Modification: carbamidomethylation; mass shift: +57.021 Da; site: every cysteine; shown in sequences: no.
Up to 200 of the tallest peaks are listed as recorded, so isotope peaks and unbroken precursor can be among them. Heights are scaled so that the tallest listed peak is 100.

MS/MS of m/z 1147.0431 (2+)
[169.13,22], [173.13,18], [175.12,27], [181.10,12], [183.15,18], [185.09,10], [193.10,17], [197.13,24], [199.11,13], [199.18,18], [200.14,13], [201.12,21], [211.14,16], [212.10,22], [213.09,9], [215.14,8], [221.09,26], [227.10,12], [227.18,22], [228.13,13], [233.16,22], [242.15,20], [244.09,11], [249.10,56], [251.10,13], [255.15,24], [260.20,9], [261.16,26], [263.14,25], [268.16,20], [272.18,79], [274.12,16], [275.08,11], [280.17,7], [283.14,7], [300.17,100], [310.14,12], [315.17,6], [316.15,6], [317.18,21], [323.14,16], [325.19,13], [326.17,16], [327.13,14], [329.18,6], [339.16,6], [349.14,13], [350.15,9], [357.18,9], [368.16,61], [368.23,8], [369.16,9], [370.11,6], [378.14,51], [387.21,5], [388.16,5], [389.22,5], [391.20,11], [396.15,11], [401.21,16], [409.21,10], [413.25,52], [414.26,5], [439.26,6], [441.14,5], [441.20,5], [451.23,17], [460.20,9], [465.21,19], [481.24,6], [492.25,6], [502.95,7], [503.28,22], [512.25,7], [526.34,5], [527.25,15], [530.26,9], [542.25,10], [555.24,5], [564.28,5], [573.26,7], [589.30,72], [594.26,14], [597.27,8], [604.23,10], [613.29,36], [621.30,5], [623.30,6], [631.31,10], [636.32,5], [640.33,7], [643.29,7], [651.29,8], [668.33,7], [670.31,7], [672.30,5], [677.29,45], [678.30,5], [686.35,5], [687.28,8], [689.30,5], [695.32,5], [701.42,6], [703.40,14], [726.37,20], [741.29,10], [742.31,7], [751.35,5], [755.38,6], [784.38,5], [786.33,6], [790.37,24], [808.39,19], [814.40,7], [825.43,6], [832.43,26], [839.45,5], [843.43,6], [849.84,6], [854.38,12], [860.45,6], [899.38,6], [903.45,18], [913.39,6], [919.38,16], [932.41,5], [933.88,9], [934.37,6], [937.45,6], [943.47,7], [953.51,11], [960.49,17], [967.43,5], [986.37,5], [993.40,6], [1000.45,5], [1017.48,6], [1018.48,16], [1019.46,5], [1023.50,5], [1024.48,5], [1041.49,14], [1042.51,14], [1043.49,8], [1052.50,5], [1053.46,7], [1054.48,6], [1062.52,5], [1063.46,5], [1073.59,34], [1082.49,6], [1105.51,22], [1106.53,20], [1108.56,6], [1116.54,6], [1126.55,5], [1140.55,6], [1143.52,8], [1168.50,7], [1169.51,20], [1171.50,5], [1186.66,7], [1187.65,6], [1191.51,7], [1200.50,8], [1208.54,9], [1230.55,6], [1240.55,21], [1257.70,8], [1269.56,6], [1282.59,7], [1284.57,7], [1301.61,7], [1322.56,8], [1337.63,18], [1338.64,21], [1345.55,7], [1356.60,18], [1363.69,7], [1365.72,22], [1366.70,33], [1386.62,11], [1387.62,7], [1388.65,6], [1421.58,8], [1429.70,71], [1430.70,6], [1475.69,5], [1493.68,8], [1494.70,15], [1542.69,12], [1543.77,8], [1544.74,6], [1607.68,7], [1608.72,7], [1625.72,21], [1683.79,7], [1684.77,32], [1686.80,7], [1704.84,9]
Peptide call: WLLLCNPNLSDLIM[+15.9949]EGM[+15.9949]GGK
ID confidence: 0.90
Alternative assignments: nothing close
Calculated monoisotopic mass: 2292.0952 Da
Precursor error: -10.3 ppm
Share of listed intensity explained: 20%
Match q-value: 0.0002
Source protein: Alpha-1,4 glucan phosphorylase (A0A3Q0KNL7)
Protein positions: 485-504
Residues the ladder does not order: W1-L2, C5-N6, P7-N8, D11-L12, G16-M17, G18-K20
Annotated peaks: 261.16 -> y3+; 272.18 -> a2+; 300.17 -> b2+; 401.21 -> y5-CH4SO+; 413.25 -> b3+; 414.26 -> b3+ isotope; 465.21 -> y5+; 526.34 -> b4+; 530.26 -> y6-CH4SO+; 594.26 -> y6+; 677.29 -> y7-CH4SO+; 678.30 -> y7-CH4SO+ isotope; 741.29 -> y7+; 790.37 -> y8-CH4SO+; 854.38 -> y8+; 932.41 -> y17-NH3++; 1082.49 -> y10+; 1169.51 -> y11+; 1282.59 -> y12+; 1429.70 -> y14-CH4SO+; 1430.70 -> y14-CH4SO+ isotope; 1475.69 -> y14-H2O+; 1493.68 -> y14+

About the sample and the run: The sample originates from Schistosoma mansoni. The sample: material: male posterior third (back end); time: adult, 45 days after mouse infection; sex: male. Proteins were proteolysed with trypsin.